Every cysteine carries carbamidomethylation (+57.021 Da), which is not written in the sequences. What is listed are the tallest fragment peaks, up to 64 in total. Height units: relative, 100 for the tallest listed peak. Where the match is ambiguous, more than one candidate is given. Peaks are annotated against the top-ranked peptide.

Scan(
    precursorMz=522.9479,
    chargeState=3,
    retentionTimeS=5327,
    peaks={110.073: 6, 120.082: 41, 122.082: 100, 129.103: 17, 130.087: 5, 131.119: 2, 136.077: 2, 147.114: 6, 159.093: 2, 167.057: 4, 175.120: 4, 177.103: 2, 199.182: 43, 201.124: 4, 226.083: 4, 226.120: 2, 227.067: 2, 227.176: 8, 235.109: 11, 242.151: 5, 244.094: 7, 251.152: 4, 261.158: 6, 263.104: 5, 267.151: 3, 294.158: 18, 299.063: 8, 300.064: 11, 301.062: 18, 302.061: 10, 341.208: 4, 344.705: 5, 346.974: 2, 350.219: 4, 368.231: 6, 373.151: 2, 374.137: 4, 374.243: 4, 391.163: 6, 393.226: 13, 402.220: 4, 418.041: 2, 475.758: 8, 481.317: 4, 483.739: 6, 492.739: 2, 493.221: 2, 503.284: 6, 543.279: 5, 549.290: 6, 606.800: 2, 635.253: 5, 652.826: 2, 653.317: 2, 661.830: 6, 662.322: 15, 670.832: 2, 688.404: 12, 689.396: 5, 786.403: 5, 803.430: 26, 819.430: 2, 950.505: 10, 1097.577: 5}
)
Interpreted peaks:
- y1, 147.114
- y6, 689.396
- y7, 803.430
- y7^2+, 402.220
- y8, 950.505
- y8^2+, 475.758
- y9, 1097.577
- y9^2+, 549.290
- y10^2+, 606.800
- y11^2+, 670.832
- b2, 227.176
- y1-18, 129.103
- y1-17, 130.087
- y7-17, 786.403
- y11-18^2+, 661.830
- y11-17^2+, 662.322
- a2, 199.182
- QDF internal, 391.163
- immonium F, 120.082
Candidates:
1. LLQDFFNGKELDK, 99%
Modified residues: none | Molecular formula: C72H111N17O22 | Calculated mass: 1565.8090 Da | Precursor error: +8.2 ppm | Backbone bonds with an ion: 7 of 12 | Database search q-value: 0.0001 | From protein: Heat shock protein family A (Hsp70) member 8 (A0A5F9DTH8) | Location: 113-125 | Neutral mass: 1565.822 Da | Order not shown by the fragments: G8-D12

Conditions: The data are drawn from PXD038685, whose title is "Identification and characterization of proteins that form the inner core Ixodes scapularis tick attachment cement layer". The study's record names Ixodes scapularis and Oryctolagus cuniculus. Recorded for this sample: extract: urea protein extract, trypsin digest. The peptides result from digestion with trypsin. The instrument in this experiment was Q Exactive HF.